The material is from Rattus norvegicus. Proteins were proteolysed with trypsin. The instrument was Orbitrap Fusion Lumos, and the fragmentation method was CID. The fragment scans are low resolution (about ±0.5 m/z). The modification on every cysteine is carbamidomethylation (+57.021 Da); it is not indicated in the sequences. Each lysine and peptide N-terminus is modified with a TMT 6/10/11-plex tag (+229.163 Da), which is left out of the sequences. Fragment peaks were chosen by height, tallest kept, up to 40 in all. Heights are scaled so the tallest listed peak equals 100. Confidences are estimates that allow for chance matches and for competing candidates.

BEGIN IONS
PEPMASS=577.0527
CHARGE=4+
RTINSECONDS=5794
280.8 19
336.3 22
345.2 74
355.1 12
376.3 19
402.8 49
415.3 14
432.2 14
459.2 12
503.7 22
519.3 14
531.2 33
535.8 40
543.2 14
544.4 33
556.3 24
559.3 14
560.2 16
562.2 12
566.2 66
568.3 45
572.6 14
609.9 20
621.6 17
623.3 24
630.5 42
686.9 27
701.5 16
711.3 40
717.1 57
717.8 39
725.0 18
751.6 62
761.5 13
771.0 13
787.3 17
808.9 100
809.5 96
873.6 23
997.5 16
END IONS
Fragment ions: {"280.8": "y4++", "345.2": "y5++", "402.8": "y6++", "415.3": "y3-NH3", "432.2": "y3", "459.2": "b2", "535.8": "y13+++", "544.4": "a3 or b7++", "560.2": "y4", "609.9": "y10++", "621.6": "b9-H2O++", "630.5": "b9++", "686.9": "b10++", "701.5": "b4", "711.3": "b16+++", "725.0": "y12++", "751.6": "b11++", "787.3": "y6-NH3", "808.9": "b12++", "873.6": "b13++"}
Peptide matches:
1. TQLERTEATLEDEQTRR: 99%
PTMs: only the fixed ones | Protein match: Ribosome-binding protein 1 (Rrbp1, F1M853) | Precursor neutral mass: 2304.182 Da | Stretches of unproven order: T1-Q2, L3-E4, T6-E7, A8-T9, T15-R16